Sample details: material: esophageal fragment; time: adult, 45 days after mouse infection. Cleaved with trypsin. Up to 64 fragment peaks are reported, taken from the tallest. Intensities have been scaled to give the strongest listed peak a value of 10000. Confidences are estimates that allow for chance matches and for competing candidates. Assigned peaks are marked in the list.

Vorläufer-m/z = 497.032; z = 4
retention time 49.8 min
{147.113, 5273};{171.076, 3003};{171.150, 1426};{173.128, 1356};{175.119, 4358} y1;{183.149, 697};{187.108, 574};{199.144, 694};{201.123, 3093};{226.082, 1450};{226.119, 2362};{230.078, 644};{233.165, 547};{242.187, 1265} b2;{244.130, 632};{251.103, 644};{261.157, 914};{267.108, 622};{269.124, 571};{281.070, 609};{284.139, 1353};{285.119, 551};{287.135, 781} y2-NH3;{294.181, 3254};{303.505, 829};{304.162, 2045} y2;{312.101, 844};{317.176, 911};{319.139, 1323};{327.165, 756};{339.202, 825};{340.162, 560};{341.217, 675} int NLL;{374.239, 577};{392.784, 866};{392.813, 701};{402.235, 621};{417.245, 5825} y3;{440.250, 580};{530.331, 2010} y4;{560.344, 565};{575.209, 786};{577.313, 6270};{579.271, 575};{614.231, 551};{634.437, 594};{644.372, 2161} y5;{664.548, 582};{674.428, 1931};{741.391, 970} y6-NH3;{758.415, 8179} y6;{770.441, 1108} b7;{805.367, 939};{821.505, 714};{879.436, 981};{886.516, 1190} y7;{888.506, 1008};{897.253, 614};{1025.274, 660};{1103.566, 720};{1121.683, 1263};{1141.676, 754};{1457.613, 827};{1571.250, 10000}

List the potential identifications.
LKSLVNDLTDKNNLLER
Certainty: 99%
Lower-ranked matches: none in contention

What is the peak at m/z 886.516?
The ion observed at m/z 886.516 is y7. It represents the last 7 residues (KNNLLER), charge 1+.

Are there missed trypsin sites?
2 in total, after K2 and K11.